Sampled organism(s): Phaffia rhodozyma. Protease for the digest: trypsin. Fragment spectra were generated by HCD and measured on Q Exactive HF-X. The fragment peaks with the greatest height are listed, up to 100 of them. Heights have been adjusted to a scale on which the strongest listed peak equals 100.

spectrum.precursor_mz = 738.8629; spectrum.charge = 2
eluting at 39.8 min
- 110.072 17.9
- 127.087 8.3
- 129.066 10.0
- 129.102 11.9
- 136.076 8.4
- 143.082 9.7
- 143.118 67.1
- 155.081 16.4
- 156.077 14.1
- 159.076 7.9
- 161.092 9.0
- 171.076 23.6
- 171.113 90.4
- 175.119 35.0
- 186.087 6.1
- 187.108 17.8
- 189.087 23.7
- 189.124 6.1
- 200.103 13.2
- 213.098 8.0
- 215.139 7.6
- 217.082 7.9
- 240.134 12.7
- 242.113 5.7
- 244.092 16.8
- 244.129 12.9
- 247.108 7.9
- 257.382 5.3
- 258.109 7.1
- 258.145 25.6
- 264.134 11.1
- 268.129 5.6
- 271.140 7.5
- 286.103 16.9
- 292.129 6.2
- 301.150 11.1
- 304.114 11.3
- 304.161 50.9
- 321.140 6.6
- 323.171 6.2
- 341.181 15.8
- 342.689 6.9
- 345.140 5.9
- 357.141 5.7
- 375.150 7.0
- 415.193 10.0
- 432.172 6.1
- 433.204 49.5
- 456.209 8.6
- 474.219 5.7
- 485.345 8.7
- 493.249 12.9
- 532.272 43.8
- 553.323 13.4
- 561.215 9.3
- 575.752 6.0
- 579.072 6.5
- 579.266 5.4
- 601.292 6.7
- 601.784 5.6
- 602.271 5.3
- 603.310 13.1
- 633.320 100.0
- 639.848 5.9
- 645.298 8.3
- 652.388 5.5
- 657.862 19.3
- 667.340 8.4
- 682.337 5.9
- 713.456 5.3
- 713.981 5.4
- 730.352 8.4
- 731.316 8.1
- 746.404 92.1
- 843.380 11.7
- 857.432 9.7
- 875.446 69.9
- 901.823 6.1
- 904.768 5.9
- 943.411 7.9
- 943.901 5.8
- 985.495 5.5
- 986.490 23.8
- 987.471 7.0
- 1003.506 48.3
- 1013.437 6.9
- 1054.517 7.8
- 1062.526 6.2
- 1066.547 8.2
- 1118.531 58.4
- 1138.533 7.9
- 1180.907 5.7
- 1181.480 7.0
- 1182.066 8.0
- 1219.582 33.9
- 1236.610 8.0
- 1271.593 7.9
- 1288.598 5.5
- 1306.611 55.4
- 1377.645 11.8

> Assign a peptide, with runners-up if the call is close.
VASTDQELTVEER
Est. probability: 99%

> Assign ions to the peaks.
a2 at 143.12, internal AS at 159.08, internal ST-CO at 161.09, internal ST-H2O at 171.08, b2 at 171.11, y1 at 175.12, internal ST at 189.09, internal LT at 215.14, internal TD at 217.08, b3-H2O at 240.13, internal DQ at 244.09, internal QE at 258.11, b3 at 258.15, internal STD-H2O at 286.10, internal STD at 304.11, y2 at 304.16, b4-H2O at 341.18, internal TDQ at 345.14, internal ASTD at 375.15, y3-H2O at 415.19, internal STDQ at 432.17, y3 at 433.20, b5-H2O at 456.21, b5 at 474.22, y8-H2O²⁺ at 493.25, y4 at 532.27, y10-H2O²⁺ at 601.29, y10-NH3²⁺ at 601.78, y5 at 633.32, y11-NH3²⁺ at 645.30, precursor-NH3²⁺ at 730.35, b7 at 731.32, y6 at 746.40, y7-H2O at 857.43, y7 at 875.45, y8-H2O at 985.50, y8 at 1003.51, y9 at 1118.53, y10 at 1219.58, y11-H2O at 1288.60, y11 at 1306.61, y12 at 1377.65

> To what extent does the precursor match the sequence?
The error is +0.6 ppm relative to the theoretical m/z of 738.8625.

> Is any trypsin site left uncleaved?
Missed cleavages: none.